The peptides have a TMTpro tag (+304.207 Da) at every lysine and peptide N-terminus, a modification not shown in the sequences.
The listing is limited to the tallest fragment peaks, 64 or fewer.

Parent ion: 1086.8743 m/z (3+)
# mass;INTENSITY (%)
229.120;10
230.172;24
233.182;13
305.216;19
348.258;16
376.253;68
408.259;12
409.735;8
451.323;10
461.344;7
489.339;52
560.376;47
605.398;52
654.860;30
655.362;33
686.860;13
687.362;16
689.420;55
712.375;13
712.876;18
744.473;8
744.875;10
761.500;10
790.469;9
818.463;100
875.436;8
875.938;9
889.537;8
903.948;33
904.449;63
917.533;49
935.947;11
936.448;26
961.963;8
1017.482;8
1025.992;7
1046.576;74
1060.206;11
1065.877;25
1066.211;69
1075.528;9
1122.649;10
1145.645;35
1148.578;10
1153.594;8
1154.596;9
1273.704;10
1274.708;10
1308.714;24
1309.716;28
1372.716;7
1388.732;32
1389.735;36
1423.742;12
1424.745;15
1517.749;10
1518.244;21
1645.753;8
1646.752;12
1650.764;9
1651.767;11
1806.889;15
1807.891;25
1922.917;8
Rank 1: ALAEEVEVQDGPNDDGEM(+15.99)FMRPGK, probability 0.60; ALAEEVEVQDGPNDDGEMFM(+15.99)RPGK, probability 0.40
These differ only in where the modification sits.
Protein match: Cytochrome c1, heme protein, mitochondrial (Cyc1, Q9D0M3) | Taxon: Mus musculus | Observed mass: 3257.601 Da
Annotated peaks, taking the likeliest candidate: EV internal = 229.120 | intact tag = 305.216 | a1 = 348.258 | b1 = 376.253 | y1 = 451.323 | a2 = 461.344 | b2 = 489.339 | b3 = 560.376 | y3 = 605.398 | y9-CH4SO²⁺ = 654.860 | y9-CH4SO²⁺ 13C = 655.362 | y9²⁺ = 686.860 | y9²⁺ 13C = 687.362 | b4 = 689.420 | y4-NH3 = 744.473 | y4 = 761.500 | a5 = 790.469 | b5 = 818.463 | a6 = 889.537 | y14-CH4SO²⁺ = 903.948 | y14-CH4SO²⁺ 13C = 904.449 | b6 = 917.533 | y14²⁺ = 935.947 | b7 = 1046.576 | y7-CH4SO = 1122.649 | b8 = 1145.645 | b9 = 1273.704 | b9 13C = 1274.708 | y9-CH4SO = 1308.714 | y9-CH4SO 13C = 1309.716 | y9 = 1372.716 | b10 = 1388.732 | b10 13C = 1389.735 | y10-CH4SO = 1423.742 | y10-CH4SO 13C = 1424.745 | y14-CH4SO = 1806.889 | y14-CH4SO 13C = 1807.891

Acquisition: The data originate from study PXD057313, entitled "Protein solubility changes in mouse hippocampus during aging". The sample was taken from Mus musculus. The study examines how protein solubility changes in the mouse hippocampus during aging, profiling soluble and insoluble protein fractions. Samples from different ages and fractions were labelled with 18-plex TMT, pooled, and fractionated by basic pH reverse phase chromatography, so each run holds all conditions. Experimental condition: run type: fraction series; material: hippocampus; fraction: 27. Digested with trypsin. Acquisition: HCD on Orbitrap Exploris 480.